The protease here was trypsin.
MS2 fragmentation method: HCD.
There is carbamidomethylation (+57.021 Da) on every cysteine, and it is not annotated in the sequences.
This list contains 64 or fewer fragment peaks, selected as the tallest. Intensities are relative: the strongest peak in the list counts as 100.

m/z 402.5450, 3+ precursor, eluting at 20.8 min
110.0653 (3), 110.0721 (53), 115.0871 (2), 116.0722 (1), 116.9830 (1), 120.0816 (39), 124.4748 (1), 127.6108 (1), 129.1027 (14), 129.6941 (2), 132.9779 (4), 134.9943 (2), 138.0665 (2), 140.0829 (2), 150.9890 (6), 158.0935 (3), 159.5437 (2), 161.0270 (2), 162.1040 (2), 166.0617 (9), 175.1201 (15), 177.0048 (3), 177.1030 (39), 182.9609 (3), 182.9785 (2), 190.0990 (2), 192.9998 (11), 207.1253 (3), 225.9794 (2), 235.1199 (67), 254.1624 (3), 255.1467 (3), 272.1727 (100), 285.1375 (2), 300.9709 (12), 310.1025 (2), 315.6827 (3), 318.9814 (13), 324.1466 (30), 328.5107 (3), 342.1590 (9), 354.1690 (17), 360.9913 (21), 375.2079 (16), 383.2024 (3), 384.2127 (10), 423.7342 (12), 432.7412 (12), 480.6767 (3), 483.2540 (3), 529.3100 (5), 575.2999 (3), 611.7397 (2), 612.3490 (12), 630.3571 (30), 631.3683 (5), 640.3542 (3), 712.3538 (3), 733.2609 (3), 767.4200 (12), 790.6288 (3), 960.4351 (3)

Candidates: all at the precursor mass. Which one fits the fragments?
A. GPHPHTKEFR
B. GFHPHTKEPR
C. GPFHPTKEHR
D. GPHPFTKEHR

B, namely GFHPHTKEPR. b and y ions that find a matching peak: 1 for A, 9 for B, 4 for C and 2 for D.

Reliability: almost certain, 99%
Fragment annotation:
* 175.1201 = y1
* 272.1727 = y2
* 529.3100 = y4
* 630.3571 = y5
* 315.6827 = y5^2
* 767.4200 = y6
* 384.2127 = y6^2
* 432.7412 = y7^2
* 342.1590 = b3
* 158.0935 = y1-NH3
* 254.1624 = y2-H2O
* 255.1467 = y2-NH3
* 383.2024 = y3-H2O
* 612.3490 = y5-H2O
* 375.2079 = y6-H2O^2
* 423.7342 = y7-H2O^2
* 324.1466 = b3-H2O
* 177.1030 = a2
* 207.1253 = internal HP-CO
* 235.1199 = internal HP
* 285.1375 = internal FH
* 110.0721 = Imm-H
* 120.0816 = Imm-F